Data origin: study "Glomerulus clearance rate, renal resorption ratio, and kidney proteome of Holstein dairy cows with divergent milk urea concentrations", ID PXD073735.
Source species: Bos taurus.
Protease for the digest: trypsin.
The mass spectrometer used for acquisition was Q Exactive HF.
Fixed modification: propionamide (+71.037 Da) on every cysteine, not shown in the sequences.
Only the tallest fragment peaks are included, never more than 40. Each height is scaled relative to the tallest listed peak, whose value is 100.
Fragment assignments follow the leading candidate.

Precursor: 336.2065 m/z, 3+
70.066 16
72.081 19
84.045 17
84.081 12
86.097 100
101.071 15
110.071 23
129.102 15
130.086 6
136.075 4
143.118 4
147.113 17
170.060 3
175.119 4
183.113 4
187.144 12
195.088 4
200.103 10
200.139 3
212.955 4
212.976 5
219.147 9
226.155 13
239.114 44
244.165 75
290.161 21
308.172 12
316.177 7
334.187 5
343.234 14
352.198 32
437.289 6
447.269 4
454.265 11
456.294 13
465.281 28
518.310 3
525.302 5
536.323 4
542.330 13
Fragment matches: 147.11 y1 | 244.17 y2 | 343.23 y3 | 542.33 y5 | 239.11 b2 | 352.20 b3 | 465.28 b4 | 536.32 b5 | 129.10 y1-H2O | 130.09 y1-NH3 | 226.16 y2-H2O | 454.27 y4-NH3 | 525.30 y5-NH3 | 334.19 b3-H2O | 447.27 b4-H2O | 518.31 b5-H2O | 437.29 a4 | 200.10 int. AQ | 70.07 immonium P | 72.08 immonium V | 84.05 immonium Q-NH3 | 84.08 immonium K-NH3 | 86.10 immonium L/I | 101.07 immonium Q | 110.07 immonium H
Best candidate: HTLIAQVPK [high, 99%]
Mods: none
Formula: C46H79N13O12
Theoretical neutral mass: 1005.5971 Da
Mass error: +0.6 ppm
Backbone bonds with an ion: 7 of 8
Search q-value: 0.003
Protein match: Low-density lipoprotein receptor-related protein 2 (LRP2, F1N6H1)
Residues: 2496-2504
Precursor neutral mass: 1005.598 Da
Stretches of unproven order: H1-T2